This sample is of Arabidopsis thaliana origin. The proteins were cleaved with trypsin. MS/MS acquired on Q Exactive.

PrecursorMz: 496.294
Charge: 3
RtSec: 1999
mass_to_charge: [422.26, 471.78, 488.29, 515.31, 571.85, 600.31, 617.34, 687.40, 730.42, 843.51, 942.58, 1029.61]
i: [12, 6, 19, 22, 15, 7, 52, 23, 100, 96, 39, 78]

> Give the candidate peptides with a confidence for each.
LGSSLSVILENAKR, 99%

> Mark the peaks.
422.26 y7²⁺, 488.29 y4, 515.31 y9²⁺, 571.85 y10²⁺, 600.31 y5-NH3, 617.34 y5, 687.40 y13²⁺, 730.42 y6, 843.51 y7, 942.58 y8, 1029.61 y9

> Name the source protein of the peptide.
Chaperone protein ClpB4, mitochondrial (CLPB4, Q8VYJ7), residues 164 to 177; it is shared, with other genes numbering 4.

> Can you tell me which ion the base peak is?
The m/z 730.42 peak is y6, meaning the last 6 residues (LENAKR), charge 1+.